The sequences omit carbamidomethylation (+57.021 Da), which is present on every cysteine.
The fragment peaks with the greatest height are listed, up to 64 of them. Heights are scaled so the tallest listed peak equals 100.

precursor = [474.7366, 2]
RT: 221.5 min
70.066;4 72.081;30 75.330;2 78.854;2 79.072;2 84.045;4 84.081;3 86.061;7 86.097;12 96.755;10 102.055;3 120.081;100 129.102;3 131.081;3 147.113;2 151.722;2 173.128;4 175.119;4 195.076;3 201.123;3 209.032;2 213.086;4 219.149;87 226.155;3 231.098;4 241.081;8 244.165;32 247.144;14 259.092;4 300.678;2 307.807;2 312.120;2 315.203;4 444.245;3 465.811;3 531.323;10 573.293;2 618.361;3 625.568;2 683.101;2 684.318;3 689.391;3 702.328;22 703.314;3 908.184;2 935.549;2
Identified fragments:
70.066 → Imm-P
72.081 → Imm-V
84.045 → Imm-E-H2O
84.081 → Imm-K-NH3
102.055 → Imm-E
120.081 → Imm-F
129.102 → y(1)-H2O
147.113 → y(1)
219.149 → a(2)
226.155 → y(2)-H2O
231.098 → int(EE-CO)
241.081 → int(EE-H2O)
244.165 → y(2)
247.144 → b(2)
259.092 → int(EE)
315.203 → y(3)
444.245 → y(4)
573.293 → y(5)
684.318 → y(6)-H2O
702.328 → y(6)
Call: FVEEEAPK
Confidence in the match: high
Not ruled out: nothing close
Precursor error: -1.4 ppm | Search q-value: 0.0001 | Order not shown by the fragments: F1-V2

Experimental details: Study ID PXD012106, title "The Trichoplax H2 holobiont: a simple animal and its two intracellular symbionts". The sample was obtained from Trichoplax sp. H2. The sample: material: whole animals. The proteins underwent trypsin digestion. Run on Q Exactive, fragmented with HCD.